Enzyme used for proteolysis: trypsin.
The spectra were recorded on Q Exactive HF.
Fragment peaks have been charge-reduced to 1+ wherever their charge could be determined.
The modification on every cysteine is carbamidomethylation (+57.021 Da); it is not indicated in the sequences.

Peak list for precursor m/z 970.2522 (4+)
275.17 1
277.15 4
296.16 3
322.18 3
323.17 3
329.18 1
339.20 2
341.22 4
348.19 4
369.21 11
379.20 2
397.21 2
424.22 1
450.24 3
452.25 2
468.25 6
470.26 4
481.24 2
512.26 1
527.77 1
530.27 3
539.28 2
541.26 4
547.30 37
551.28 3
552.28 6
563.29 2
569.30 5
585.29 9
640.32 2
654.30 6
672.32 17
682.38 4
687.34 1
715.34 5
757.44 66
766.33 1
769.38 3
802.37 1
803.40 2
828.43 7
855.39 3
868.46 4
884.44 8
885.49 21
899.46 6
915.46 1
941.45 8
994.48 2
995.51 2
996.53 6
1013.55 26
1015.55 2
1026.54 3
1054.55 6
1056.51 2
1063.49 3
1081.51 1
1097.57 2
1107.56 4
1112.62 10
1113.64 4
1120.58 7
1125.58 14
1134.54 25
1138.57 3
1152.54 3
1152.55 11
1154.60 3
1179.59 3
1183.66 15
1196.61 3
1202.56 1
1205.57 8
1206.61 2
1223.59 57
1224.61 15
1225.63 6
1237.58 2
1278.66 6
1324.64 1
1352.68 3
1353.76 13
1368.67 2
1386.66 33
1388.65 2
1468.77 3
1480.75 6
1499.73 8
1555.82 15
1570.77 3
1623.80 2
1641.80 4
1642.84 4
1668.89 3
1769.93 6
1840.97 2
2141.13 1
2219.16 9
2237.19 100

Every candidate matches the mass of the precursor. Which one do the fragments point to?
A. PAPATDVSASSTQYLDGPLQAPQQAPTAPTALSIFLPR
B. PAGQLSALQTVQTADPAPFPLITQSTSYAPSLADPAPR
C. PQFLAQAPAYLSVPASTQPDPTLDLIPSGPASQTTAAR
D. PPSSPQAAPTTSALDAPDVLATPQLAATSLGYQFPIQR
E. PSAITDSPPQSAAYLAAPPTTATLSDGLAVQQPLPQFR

PSAITDSPPQSAAYLAAPPTTATLSDGLAVQQPLPQFR (E).

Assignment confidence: firm
Ions assigned: y21 (2237.19); y6 (757.44); b13 (1223.59); y4 (547.30); b14 (1386.66); y8 (1013.55); b12-H2O (1134.54); y7 (885.49); b7 (672.32); y10 (1183.66); y14 (1555.82); y12 (1353.76); b12 (1152.55); b4 (369.21); y9 (1112.62); y21-H2O (2219.16); b6 (585.29); b15 (1499.73); b13-H2O (1205.57); internal PPQSAA (552.28); b7-H2O (654.30); y8-NH3 (996.53); internal PPTTA (468.25); y16 (1769.93); b17 (1641.80); internal YL (277.15); a4 (341.22); b5 (470.26); y7-NH3 (868.46); internal AYL (348.19); y2 (322.18); y15 (1668.89); internal PPQ (323.17); b11-H2O (1063.49); y13 (1468.77); y22^2 (1154.60); b8 (769.38); b16 (1570.77); internal PPT (296.16); y4-NH3 (530.27); b10 (994.48); internal PPTT (397.21); internal PPQSA (481.24); b17-H2O (1623.80); y17 (1840.97); b5-H2O (452.25); b11 (1081.51)